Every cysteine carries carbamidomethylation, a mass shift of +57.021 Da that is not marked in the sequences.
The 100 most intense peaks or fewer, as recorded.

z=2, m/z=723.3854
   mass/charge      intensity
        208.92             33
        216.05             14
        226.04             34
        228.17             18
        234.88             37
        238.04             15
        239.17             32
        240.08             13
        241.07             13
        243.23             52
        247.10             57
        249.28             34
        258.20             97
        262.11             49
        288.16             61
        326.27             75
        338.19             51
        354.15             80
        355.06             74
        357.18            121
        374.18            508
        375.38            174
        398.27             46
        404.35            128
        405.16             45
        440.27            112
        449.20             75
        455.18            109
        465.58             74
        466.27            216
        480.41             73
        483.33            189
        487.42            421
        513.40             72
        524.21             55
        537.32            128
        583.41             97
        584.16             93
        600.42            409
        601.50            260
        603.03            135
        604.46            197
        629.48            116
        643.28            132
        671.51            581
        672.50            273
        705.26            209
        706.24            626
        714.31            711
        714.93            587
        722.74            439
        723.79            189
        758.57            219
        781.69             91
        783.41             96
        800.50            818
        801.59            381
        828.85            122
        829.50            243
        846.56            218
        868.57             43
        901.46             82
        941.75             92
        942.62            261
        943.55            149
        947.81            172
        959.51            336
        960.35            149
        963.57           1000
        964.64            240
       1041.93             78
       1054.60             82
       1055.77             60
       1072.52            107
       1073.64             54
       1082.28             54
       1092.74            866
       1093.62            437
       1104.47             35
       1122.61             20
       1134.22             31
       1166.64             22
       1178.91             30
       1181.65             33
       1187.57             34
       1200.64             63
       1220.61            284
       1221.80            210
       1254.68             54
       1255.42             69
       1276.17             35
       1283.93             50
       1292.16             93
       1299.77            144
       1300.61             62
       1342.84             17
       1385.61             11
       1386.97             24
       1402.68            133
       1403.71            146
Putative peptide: [+26.0157]-QAQEYEALLNIK
Chance of being right: 0.70
Precursor neutral mass: 1444.756 Da
Peaks accounted for:
- y8, 963.57
- y9, 1092.74
- y7, 800.50
- precursor-H2O(2+), 714.31
- y6, 671.51
- y3, 374.18
- y9 13C, 1093.62
- y4, 487.42
- y5, 600.42
- y7 13C, 801.59
- b8, 959.51
- y10, 1220.61
- y6 13C, 672.50
- y8 13C, 964.64
- b4-NH3, 466.27
- y10 13C, 1221.80
- b4, 483.33
- b8 13C, 960.35
- b11, 1299.77
- y3-NH3, 357.18
- a4, 455.18
- b9, 1072.52
- y5-NH3, 583.41
- b9-H2O, 1054.60
- b3, 354.15
- a3, 326.27
- b11 13C, 1300.61
- b9-H2O 13C, 1055.77
- b9 13C, 1073.64
- y2-NH3, 243.23
- b2, 226.04

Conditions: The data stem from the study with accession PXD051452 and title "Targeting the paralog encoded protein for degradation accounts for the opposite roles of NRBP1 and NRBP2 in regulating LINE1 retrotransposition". Sample source (organism): Homo sapiens. Recorded for this sample: strain: MCF-7; material: cells; extract: immunoprecipitate, in-gel trypsin digest. Digestion was done with trypsin. Fragment masses are of low resolution, good to about 0.5 m/z.